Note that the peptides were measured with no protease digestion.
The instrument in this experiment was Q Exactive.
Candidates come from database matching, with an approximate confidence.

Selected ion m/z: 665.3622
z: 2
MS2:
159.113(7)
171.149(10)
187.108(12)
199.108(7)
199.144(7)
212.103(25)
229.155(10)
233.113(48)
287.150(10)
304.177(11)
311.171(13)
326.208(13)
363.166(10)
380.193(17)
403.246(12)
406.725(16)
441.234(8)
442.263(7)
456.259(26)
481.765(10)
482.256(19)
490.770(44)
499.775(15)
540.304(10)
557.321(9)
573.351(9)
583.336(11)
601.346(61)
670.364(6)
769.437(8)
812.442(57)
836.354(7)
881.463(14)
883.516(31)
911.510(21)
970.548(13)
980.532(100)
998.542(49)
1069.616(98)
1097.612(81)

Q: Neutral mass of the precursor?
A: The calculation (m/z − 1.00728) × 2 returns 1328.710 Da.

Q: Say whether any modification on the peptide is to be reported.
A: No, none.

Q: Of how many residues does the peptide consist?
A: Its length is 12 residues.

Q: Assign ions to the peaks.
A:
233.11	y2+
304.18	b2+
403.25	b3+
601.35	b5+
812.44	b7+
406.73	b7++
911.51	b8+
456.26	b8++
998.54	b9+
499.78	b9++
1097.61	b10+
287.15	b2-NH3+
583.34	b5-H2O+
980.53	b9-H2O+
490.77	b9-H2O++
540.30	b10-H2O++
573.35	a5+
883.52	a8+
970.55	a9+
1069.62	a10+
159.11	int VS-CO
171.15	int VV-CO
187.11	int VS
199.11	int PT
199.14	int VV
212.10	int PN
311.17	int PNV

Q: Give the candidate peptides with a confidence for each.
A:
1) FRVPTPNVSVVD, 0.99

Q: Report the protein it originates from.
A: Glyceraldehyde-3-phosphate dehydrogenase, testis-specific (Gapdhs, Q64467, Mus musculus), residues 337 to 348; the same sequence is also encoded elsewhere (other genes: 3).

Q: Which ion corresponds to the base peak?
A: You are looking at b9-H2O+ at m/z 980.532, which corresponds to the first 9 residues (FRVPTPNVS), charge 1+ after loss of water.

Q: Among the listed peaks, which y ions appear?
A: y2.